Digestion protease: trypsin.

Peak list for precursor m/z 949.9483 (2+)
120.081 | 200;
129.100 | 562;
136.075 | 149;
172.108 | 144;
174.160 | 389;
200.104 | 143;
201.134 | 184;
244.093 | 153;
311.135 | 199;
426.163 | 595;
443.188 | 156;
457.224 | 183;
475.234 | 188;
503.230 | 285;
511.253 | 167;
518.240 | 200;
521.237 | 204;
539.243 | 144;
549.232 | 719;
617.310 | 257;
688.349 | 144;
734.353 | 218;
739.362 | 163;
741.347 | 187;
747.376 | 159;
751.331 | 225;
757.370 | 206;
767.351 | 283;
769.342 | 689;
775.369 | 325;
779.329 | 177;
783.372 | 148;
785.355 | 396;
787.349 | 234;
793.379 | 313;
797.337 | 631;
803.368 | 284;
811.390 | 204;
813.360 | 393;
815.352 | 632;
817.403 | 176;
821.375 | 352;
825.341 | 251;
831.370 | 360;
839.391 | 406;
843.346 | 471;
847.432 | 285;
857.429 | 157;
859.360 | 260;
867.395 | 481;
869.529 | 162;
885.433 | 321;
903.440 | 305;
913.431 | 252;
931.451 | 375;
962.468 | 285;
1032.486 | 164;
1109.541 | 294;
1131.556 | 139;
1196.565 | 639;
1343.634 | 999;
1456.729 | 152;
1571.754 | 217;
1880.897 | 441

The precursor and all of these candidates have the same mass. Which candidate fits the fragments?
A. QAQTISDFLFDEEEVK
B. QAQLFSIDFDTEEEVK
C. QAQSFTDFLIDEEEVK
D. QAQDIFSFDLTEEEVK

Final answer: D, QAQDIFSFDLTEEEVK.

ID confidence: 0.90
Annotation: 734.353 (y_6) | 847.432 (y_7) | 962.468 (y_8) | 1109.541 (y_9) | 1196.565 (y_10) | 1343.634 (y_11) | 1456.729 (y_12) | 1571.754 (y_13) | 200.104 (b_2) | 443.188 (b_4) | 311.135 (b_3-NH3) | 426.163 (b_4-NH3) | 539.243 (b_5-NH3) | 172.108 (a_2) | 120.081 (F immonium)